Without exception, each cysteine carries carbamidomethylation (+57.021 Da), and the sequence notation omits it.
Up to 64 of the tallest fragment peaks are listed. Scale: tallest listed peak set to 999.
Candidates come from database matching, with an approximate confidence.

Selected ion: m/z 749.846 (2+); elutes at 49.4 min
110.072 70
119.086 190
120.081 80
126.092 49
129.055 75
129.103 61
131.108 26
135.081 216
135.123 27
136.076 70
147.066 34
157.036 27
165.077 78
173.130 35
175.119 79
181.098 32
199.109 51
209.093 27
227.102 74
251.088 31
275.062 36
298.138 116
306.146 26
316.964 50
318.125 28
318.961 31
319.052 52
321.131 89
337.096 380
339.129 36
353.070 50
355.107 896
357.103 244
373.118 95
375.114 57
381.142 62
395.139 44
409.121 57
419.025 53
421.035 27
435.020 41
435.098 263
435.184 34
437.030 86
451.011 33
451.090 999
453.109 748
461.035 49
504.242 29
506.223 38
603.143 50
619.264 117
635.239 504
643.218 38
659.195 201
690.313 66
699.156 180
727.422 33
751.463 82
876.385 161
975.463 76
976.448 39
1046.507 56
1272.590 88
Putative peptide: EPPEAVWADDVDR (0.90)
Formula: C65H95N17O24; Theoretical neutral mass: 1497.6736 Da; Share of listed intensity explained: 11%; Bond coverage: 7 of 12; Protein's organism: Mus musculus; Order taken from the database: E1-P2, P3-A5, D10-D12
Fragment matches:
876.385,y7
619.264,y5
1272.590,y11
175.119,y1
975.463,y8
227.102,b2
690.313,y6
199.109,a2
506.223,b5-H2O
435.184,b4-H2O
504.242,y4
209.093,b2-H2O
306.146,b3-H2O

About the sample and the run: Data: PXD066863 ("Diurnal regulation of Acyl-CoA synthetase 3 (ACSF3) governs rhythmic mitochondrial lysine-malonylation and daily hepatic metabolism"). The origin of the sample is Mus musculus. Experimental condition: material: liver; genotype: Acsf3 knockdown (sh-Acsf3); time: 21 hour; extract: anti-malonyl-lysine antibody enrichment; spike-in: heavy SILAC liver reference mix. Proteins were subjected to digestion with trypsin. The measurements used Orbitrap Exploris 480 as the mass spectrometer and HCD for fragmentation.